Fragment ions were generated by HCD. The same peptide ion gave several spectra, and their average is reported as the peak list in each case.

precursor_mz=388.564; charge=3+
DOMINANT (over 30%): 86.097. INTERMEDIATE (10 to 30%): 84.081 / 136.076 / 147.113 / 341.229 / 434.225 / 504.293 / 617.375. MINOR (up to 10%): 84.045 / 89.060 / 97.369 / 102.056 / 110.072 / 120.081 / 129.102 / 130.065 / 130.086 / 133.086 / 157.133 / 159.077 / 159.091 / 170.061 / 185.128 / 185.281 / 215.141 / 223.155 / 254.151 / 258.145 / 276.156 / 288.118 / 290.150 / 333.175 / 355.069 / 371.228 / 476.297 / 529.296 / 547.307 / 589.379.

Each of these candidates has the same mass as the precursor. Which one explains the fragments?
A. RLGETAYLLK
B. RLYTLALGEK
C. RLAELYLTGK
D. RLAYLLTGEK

D, which is RLAYLLTGEK. Compare the matched b and y ions: 2 for A, 4 for B, 3 for C and 8 for D.

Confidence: 0.99
Assigned peaks:
84.045  E-H2O immonium
84.081  K-NH3 immonium
86.097  L/I immonium
102.056  E immonium
129.102  y1-H2O+
130.086  y1-NH3+
136.076  Y immonium
147.113  y1+
157.133  int LA-CO
159.077  int TG
185.128  int LA
215.141  int LT
258.145  y2-H2O+
276.156  y2+
288.118  int TGE
333.175  y3+
341.229  b3+
434.225  y4+
476.297  a4+
504.293  b4+
529.296  y5-H2O+
547.307  y5+
589.379  a5+
617.375  b5+